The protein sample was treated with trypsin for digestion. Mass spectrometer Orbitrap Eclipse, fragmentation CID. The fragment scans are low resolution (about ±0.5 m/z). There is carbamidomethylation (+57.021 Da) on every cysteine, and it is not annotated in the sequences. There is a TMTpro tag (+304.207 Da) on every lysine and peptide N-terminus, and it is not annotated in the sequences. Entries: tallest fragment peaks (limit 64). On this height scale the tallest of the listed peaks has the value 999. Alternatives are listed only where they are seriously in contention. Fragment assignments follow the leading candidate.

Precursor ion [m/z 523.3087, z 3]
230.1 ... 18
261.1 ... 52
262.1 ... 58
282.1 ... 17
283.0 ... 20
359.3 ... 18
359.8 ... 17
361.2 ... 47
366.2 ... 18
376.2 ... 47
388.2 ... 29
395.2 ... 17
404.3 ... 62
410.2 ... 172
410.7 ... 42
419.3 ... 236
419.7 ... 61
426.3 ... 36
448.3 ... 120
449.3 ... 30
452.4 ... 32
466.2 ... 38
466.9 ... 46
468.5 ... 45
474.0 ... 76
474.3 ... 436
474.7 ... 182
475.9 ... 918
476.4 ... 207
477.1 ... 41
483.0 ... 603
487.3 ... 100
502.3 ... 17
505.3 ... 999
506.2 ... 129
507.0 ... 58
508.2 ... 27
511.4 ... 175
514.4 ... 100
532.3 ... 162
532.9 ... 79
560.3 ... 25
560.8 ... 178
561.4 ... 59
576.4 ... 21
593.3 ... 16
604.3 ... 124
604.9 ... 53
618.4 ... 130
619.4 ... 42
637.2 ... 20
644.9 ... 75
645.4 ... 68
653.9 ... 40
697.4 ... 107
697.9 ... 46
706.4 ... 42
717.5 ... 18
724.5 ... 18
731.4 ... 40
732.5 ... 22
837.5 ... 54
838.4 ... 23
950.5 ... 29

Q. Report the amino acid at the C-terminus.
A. It is arginine (R).

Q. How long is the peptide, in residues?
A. Residues: 13.

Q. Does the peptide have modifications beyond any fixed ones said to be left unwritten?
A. No, none.

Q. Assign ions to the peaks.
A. 262.1: y2 +SR, 361.2: y3 +V, 448.3: y4 +S, 505.3: y5 +G, 618.4: y6 +L, 731.4: y7 +L, 419.3: b2 +GG, 837.5: b6, 950.5: b7 +L, 475.9: b7^2, 532.3: b8^2 +L, 560.8: b9^2 +G, 697.4: b12^2 +SVS, 487.3: y5-H2O, 706.4: b5-H2O, 410.2: b6-H2O^2, 604.3: b10^2 or y12^2, 449.3: y4 iso1, 506.2: y5 iso1, 732.5: y7 iso1, 838.4: b6 iso1

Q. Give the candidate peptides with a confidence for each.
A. GGFASLLLGSVSR
Confidence: 99%
Competing matches: none found

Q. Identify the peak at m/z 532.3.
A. That peak, m/z 532.3, is b8^2: the first 8 residues (GGFASLLL), charge 2+.